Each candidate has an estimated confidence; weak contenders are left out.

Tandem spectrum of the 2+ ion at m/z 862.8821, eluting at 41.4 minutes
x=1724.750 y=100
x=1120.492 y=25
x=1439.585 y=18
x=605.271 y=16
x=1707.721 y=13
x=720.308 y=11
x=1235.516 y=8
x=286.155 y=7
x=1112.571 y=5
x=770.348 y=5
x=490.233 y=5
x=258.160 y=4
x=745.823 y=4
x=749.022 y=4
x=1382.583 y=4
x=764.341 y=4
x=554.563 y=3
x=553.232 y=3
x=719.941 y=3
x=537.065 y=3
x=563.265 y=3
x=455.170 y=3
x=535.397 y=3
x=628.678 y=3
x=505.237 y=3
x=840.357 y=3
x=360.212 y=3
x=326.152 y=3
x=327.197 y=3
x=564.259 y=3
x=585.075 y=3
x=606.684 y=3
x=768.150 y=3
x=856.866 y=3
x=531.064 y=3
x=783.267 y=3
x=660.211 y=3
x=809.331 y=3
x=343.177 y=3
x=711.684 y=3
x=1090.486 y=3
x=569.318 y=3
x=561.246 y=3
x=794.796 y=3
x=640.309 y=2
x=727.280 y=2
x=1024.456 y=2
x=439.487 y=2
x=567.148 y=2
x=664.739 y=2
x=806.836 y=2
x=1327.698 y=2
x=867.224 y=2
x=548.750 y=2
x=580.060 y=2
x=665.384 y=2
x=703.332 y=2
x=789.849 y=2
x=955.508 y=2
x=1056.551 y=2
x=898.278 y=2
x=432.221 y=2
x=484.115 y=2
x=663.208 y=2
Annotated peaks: 432.221 = y4, 563.265 = y5 +M, 1120.492 = y10, 1235.516 = y11 +D, 1382.583 = y12 +F, 720.308 = y13²⁺ +G, 286.155 = b2 +WV, 343.177 = b3 +G, 605.271 = b5 +FD, 258.160 = a2, 1724.750 = precursor
Rank 1: WVGFDPTNNMMAGER (90%)
Mods: none; Formula: C74H109N21O23S2; Precursor mass error: +2.9 ppm; Share of listed intensity explained: 51%; Cleavages seen: 6 of 14; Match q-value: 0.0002; Protein: Transglutaminase-like enzyme (CCNA_01672, A0A0H3C8M8); Location: 234-248; Species: Caulobacter vibrioides; Observed mass: 1723.750 Da; Order not shown by the fragments: W1-V2, P6-M10, A12-R15

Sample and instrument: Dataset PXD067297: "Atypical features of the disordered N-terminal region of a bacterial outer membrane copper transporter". Organism of origin: Caulobacter vibrioides NA1000. Experimental condition: strain: NA1000; medium: PYE. Cleavage enzyme: trypsin. The instrument was timsTOF Pro.